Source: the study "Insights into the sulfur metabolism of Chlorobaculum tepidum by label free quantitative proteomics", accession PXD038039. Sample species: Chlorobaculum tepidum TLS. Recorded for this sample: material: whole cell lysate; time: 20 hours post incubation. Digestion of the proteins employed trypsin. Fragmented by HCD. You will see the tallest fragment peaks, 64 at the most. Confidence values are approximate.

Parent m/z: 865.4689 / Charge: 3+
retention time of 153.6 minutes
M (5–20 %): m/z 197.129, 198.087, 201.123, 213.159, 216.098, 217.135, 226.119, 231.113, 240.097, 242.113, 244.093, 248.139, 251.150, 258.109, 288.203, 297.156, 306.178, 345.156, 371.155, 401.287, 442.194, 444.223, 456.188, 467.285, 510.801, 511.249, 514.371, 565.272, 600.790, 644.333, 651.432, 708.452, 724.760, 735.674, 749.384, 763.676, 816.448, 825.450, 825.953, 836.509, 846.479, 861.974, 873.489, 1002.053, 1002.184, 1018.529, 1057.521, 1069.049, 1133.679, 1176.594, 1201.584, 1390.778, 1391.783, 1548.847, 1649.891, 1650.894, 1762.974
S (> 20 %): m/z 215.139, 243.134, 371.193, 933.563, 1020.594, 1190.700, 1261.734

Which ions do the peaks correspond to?
288.20 y2, 401.29 y3, 514.37 y4, 651.43 y5, 708.45 y6, 836.51 y7, 933.56 y8, 467.29 y8 2+, 1020.59 y9, 510.80 y9 2+, 1133.68 y10, 1190.70 y11, 1261.73 y12, 1390.78 y13, 1548.85 y15, 1649.89 y16, 825.45 y16 2+, 1762.97 y17, 243.13 b2, 371.19 b3, 816.45 y16-H2O 2+, 215.14 a2, 198.09 NT-H2O internal, 201.12 TV internal, 213.16 VL internal, 216.10 NT internal, 226.12 PQ internal, 240.10 EQ-H2O internal, 251.15 HL internal, 258.11 EQ internal, 825.95 y16 2+ 13C, 1391.78 y13 13C, 1650.89 y16 13C

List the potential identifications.
1) IEQFNTVLTGTEAGLSPQGHLLLR | 99%

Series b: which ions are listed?
b2 and b3.

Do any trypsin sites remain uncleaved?
No missed cleavages.

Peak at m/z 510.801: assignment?
m/z 510.801 represents y9 2+, namely the last 9 residues (SPQGHLLLR), charge 2+.